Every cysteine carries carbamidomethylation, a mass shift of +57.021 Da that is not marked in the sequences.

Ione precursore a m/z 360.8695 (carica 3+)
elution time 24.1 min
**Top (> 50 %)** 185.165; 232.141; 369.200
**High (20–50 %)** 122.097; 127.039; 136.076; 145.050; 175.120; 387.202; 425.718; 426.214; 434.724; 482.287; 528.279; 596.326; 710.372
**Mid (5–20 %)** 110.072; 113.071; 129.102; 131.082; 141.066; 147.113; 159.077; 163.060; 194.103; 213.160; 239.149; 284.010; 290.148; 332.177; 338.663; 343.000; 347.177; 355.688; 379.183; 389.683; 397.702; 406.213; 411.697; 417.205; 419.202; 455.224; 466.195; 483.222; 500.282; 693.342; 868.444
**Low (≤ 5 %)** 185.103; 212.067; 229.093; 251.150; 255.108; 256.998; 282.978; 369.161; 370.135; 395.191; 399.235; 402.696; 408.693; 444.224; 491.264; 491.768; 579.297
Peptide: VIGTNNIHGR - almost certain
Modifications: none
Formula: C45H77N17O14
Precursor error: +2.8 ppm
Share of listed intensity explained: 60%
Bonds covered: 9 of 9
Fragment assignments:
175.120 y1
232.141 y2
369.200 y3
185.103 y3^2+
482.287 y4
596.326 y5
710.372 y6
355.688 y6^2+
406.213 y7^2+
868.444 y8
434.724 y8^2+
491.264 y9^2+
213.160 b2
579.297 y5-17
693.342 y6-17
347.177 y6-17^2+
397.702 y7-17^2+
425.718 y8-18^2+
426.214 y8-17^2+
185.165 a2
131.082 internal GT-28
141.066 internal GT-18
159.077 internal GT
229.093 internal NN
251.150 internal IH
110.072 imm H
491.768 y9^2+ isotope

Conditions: Species of origin: Homo sapiens. Dissociation method: HCD.